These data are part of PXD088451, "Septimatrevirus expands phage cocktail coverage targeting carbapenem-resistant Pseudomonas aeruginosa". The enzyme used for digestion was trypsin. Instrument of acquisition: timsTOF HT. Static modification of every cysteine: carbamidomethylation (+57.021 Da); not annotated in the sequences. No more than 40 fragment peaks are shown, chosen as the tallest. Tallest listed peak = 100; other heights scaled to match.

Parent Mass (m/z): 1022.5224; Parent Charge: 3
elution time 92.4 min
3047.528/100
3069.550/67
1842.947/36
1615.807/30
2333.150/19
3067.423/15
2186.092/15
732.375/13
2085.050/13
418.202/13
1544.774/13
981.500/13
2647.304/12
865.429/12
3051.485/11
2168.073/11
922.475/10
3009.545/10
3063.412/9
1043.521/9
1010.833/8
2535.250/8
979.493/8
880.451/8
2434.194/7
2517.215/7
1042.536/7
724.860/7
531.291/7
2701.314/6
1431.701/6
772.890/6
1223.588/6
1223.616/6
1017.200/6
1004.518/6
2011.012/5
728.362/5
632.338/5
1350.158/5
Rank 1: VQGESNIQKFNDALANLNQTFTTLENR, 0.90
Theoretical neutral mass: 3064.5214 Da | From protein: Internal (Core) protein (A0A6M4B765) | Measured neutral mass: 3064.545 Da | Order not shown by the fragments: V1-I7, Q8-A13, N18-Q19, E25-R27
Peak annotations: [(418.202, "y3"), (531.291, "y4"), (632.338, "y5"), (728.362, "b7"), (772.890, "b14++"), (865.429, "b16++"), (880.451, "y7"), (981.500, "y8"), (1223.588, "y10"), (1431.701, "b13"), (1544.774, "b14"), (1615.807, "b15"), (1842.947, "b17"), (2085.050, "b19"), (2168.073, "b20-H2O"), (2186.092, "b20"), (2333.150, "b21"), (2434.194, "b22"), (2517.215, "b23-H2O"), (2535.250, "b23")]